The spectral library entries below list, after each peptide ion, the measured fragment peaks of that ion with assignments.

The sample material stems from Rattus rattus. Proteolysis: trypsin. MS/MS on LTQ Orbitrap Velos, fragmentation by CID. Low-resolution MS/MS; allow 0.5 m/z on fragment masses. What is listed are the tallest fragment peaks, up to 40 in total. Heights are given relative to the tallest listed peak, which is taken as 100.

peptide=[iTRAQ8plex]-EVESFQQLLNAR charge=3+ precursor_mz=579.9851
246.3 (11) y(2)+
360.3 (58) y(3)+
417.5 (18)
434.4 (26) b(1)+
439.7 (26)
451.4 (54)
452.5 (20)
467.4 (19)
473.3 (89) y(4)+
517.9 (27)
520.5 (13)
522.3 (11)
533.3 (19) b(2)+
538.4 (30)
550.3 (18)
551.3 (19)
552.3 (15)
586.4 (40) y(5)+
589.1 (21)
598.3 (24)
599.3 (10)
622.2 (47)
633.3 (100) b(8)++
662.5 (29) b(3)+
685.5 (11)
689.9 (46) b(9)++
714.4 (43) y(6)+
731.5 (28) b(4)-H2O+
747.1 (12) b(10)++
749.5 (34) b(4)+
782.5 (24) b(11)++
790.8 (11)
825.7 (12)
826.8 (62)
842.6 (21) y(7)+
883.1 (43)
884.1 (14)
896.5 (25) b(5)+
1024.6 (11) b(6)+
1152.6 (10) b(7)+
Reliability: almost certain

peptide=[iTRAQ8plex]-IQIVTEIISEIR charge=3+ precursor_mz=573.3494
175.1 (9) y(1)+
288.2 (33) y(2)+
330.4 (8) b(3)++
343.2 (22)
344.3 (6)
379.9 (18) b(4)++
417.3 (75) y(3)+
418.4 (20)
421.5 (17)
430.5 (15) y(7)++
481.0 (6) y(8)++
485.2 (14)
486.0 (63) b(6)-H2O++
494.8 (25) b(6)++
501.2 (25)
504.3 (100) y(4)+
505.3 (18) y(4)+ M+1
530.3 (15) y(9)++
537.2 (18)
546.3 (20) b(2)+
608.0 (87) b(8)++
617.4 (77) y(5)+
618.4 (19) y(5)+ M+1
642.7 (14)
651.6 (61) b(9)++
659.5 (29) b(3)+
660.4 (6) b(3)+ M+1
706.9 (15) b(10)-H2O++
707.5 (16)
716.1 (7) b(10)++
730.5 (27) y(6)+ or a(4)+
731.5 (9)
758.5 (28) b(4)+
772.8 (32) b(11)++
859.5 (20) y(7)+ or b(5)+
860.6 (7)
960.6 (16) y(8)+
988.6 (51) b(6)+
989.7 (17) b(6)+ M+1
1101.8 (16) b(7)+
Reliability: almost certain

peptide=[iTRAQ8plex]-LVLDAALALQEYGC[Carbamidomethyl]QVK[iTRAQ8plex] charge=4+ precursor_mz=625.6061
408.9 (8)
444.4 (16) b(6)++
445.2 (5)
448.3 (5) y(5)++
450.4 (5)
451.4 (100) y(1)+
452.4 (16) y(1)+ M+1
500.9 (27) b(7)++
517.4 (8) b(2)+
529.7 (5)
530.4 (5)
536.5 (48) b(8)++
537.4 (5)
550.4 (24) y(2)+
593.0 (21) b(9)++
594.2 (7)
649.7 (5)
650.7 (6)
658.6 (16) y(8)++
678.5 (9) y(3)+
684.0 (15)
715.1 (30) y(9)++
715.9 (5)
721.6 (29) b(11)++
745.6 (4) b(4)+
750.7 (18) y(10)++
803.0 (13) b(12)++
803.7 (9)
806.9 (5) y(11)++
807.7 (6)
816.6 (5) b(5)+
831.7 (10) b(13)++
865.5 (5)
887.6 (24) b(6)+
888.6 (7) b(6)+ M+1
975.9 (8)
1000.7 (8) b(7)+
1071.8 (9) b(8)+
1072.7 (5) b(8)+ M+1
1184.8 (6) b(9)+
Reliability: almost certain